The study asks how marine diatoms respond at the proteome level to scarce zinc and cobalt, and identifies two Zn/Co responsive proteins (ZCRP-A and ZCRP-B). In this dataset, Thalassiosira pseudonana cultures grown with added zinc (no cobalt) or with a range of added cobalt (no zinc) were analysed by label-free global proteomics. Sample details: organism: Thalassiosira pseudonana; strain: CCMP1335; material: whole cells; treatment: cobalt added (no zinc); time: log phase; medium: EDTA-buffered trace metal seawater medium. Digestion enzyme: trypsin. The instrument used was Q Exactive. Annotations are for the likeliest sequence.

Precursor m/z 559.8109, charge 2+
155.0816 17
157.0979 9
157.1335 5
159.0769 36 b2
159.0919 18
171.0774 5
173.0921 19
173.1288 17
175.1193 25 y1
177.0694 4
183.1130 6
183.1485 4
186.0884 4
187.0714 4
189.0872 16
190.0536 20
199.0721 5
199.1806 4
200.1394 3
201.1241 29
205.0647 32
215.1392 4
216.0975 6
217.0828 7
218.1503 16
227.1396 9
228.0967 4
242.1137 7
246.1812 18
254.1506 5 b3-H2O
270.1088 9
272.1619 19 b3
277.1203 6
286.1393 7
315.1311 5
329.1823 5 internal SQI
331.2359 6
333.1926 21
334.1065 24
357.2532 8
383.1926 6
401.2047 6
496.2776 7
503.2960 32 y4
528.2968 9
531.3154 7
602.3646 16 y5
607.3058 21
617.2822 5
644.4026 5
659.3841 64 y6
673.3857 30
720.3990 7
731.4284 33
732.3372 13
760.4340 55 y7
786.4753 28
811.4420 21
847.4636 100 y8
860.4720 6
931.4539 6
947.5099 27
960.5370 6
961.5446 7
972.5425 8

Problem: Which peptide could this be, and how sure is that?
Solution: SALSTGVSQIR
Confidence: very strong
Lower-ranked matches: n/a

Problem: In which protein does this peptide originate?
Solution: Proteasome activator PA28 C-terminal domain-containing protein (THAPSDRAFT_8968, B8CA04, Thalassiosira pseudonana), residues 76 to 86.

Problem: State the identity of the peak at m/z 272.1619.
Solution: mz=272.1619; ion=b3; description=the first 3 residues (SAL), charge 1+

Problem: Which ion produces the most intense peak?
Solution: Peak at m/z 847.4636, assigned y8: the last 8 residues (STGVSQIR), charge 1+.